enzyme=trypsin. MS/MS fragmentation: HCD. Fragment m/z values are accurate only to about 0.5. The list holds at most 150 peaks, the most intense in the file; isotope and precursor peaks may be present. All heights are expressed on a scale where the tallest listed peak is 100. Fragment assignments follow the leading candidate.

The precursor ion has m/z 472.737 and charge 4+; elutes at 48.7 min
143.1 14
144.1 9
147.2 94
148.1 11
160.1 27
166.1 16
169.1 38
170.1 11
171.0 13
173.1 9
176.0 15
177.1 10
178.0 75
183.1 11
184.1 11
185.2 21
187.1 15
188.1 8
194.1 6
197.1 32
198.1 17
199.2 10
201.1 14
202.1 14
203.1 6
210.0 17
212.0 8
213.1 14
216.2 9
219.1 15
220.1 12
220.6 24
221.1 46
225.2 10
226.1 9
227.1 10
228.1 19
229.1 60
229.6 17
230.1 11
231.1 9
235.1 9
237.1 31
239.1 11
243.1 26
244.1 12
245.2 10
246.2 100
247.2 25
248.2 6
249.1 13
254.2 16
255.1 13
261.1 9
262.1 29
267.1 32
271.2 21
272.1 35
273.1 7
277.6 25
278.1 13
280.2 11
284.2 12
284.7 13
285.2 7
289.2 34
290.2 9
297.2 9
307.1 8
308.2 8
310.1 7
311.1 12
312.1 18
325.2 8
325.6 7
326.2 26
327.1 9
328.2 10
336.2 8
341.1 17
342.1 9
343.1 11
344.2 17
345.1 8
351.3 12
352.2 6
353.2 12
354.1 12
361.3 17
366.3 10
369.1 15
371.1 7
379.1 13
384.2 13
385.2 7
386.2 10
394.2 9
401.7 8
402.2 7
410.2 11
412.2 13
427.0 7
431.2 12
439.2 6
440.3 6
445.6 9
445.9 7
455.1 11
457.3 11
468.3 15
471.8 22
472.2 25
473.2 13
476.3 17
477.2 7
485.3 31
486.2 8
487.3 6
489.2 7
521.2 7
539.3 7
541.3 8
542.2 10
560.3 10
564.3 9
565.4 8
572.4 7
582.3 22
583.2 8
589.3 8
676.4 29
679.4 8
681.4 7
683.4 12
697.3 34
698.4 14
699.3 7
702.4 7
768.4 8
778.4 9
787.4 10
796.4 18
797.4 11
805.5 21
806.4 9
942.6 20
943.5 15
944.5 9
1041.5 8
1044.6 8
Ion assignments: 147.2 y1 +K, 246.2 y2 +V, 361.3 y3 +D, 476.3 y4 +D, 589.3 y5 +L, 676.4 y6 +S, 805.5 y7 +E, 942.6 y8 +H, 1041.5 y9 +V, 521.2 y9++, 702.4 y12++ +NTF, 289.2 b2 +C(+57.02)K, 386.2 b3 +P, 485.3 b4 +V, 344.2 y3-NH3, 572.4 y5-NH3, 787.4 y7-H2O, 271.2 b2-H2O, 272.1 b2-NH3, 582.3 b5-NH3, 683.4 b6-NH3, 477.2 y4 M+1, 486.2 b4 M+1, 583.2 b5-NH3 M+1, 806.4 y7 M+1, 943.5 y8 M+1
Top hit: C(+57.02)KPVNTFVHESLDDVK (high, 99%)
Bond coverage: 12 of 15 | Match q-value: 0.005 | Measured neutral mass: 1886.919 Da